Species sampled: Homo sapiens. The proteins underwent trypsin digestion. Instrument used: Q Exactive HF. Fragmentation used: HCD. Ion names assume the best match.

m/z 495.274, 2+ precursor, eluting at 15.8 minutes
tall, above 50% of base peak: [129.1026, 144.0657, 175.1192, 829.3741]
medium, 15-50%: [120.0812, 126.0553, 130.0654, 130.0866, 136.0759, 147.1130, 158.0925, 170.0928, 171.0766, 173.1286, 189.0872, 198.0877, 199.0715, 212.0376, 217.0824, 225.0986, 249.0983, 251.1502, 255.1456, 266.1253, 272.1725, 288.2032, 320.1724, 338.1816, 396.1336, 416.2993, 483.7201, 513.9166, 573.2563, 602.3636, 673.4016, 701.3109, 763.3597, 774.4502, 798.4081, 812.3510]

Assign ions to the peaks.
| m/z | ion |
|---|---|
| 129.1026 | y1-H2O |
| 130.0866 | y1-NH3 |
| 147.1130 | y1 |
| 198.0877 | b2-H2O |
| 199.0715 | b2-NH3 |
| 602.3636 | y5 |
| 673.4016 | y6 |
| 774.4502 | y7 |

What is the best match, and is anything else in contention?
QSTALRGEK (confidence 0.99)

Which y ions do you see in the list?
y1, y5, y6 and y7.

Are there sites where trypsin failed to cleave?
Cleavage was missed after R6, for a total of 1.

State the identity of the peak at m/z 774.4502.
You are looking at y7 at m/z 774.4502, which corresponds to the last 7 residues (TALRGEK), charge 1+.